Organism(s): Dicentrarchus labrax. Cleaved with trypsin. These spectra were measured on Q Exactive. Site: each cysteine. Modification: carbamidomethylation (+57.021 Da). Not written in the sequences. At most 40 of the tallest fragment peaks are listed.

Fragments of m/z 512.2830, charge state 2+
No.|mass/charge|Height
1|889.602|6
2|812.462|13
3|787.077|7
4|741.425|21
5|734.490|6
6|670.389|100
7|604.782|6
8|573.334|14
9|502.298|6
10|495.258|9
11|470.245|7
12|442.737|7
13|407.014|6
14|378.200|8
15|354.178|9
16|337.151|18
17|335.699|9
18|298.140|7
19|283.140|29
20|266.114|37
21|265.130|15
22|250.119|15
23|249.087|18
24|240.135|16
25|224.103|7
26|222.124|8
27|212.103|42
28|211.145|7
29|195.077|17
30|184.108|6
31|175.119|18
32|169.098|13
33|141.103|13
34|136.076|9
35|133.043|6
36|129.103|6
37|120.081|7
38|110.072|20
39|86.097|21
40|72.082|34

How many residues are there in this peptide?
Residues: 10.

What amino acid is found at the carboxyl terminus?
R, arginine.

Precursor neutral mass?
Result 1022.551 Da; calc: (m/z − 1.00728) × 2.

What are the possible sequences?
NPAAPAEVVR (near certain, 99%)

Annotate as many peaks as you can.
mz,ion
670.389,y6
212.103,b2
266.114,b3-NH3
72.082,immonium V
283.140,b3
741.425,y7
175.119,y1
337.151,b4-NH3
195.077,b2-NH3
240.135,internal PAA
265.130,b3-H2O
573.334,y5
812.462,y8
141.103,internal PA-CO
169.098,internal PA
354.178,b4
335.699,y6^2
298.140,internal PAE
502.298,y4
184.108,a2

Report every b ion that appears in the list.
b2, b3 and b4.

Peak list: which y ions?
y1, y4, y5, y6, y7 and y8.